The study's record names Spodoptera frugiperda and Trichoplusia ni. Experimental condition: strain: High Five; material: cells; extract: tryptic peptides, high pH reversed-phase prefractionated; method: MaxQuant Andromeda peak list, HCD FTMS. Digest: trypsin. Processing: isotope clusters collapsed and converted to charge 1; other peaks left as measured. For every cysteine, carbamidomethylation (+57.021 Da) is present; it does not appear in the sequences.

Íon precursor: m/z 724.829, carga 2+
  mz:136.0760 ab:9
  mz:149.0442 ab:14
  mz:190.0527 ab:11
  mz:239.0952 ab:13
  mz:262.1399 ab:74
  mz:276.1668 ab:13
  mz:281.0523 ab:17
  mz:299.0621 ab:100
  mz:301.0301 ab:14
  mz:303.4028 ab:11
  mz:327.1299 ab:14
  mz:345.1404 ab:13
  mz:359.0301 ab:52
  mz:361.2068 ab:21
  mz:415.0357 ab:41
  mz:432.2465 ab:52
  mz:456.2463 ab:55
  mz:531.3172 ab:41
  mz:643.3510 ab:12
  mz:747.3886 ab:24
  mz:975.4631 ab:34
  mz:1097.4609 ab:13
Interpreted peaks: 262.1399 = y2+ +DK; 361.2068 = y3+ +V; 432.2465 = y4+ +A; 531.3172 = y5+ +V; 747.3886 = y7+ +SE; 975.4631 = y9+ +NN; 345.1404 = b3+ +[+42.0106]-STN; 327.1299 = b3-H2O+
Best candidate: [+42.0106]-STNENNSEVAVDK
Confidence: 99%
Mods: acetylation on the N-terminus | Chemical formula: C57H93N17O27 | Share of listed intensity explained: 42% | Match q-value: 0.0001 | Precursor neutral mass: 1447.643 Da | Order not fixed by the main ion series: S1-N3, S7-E8, D12-K13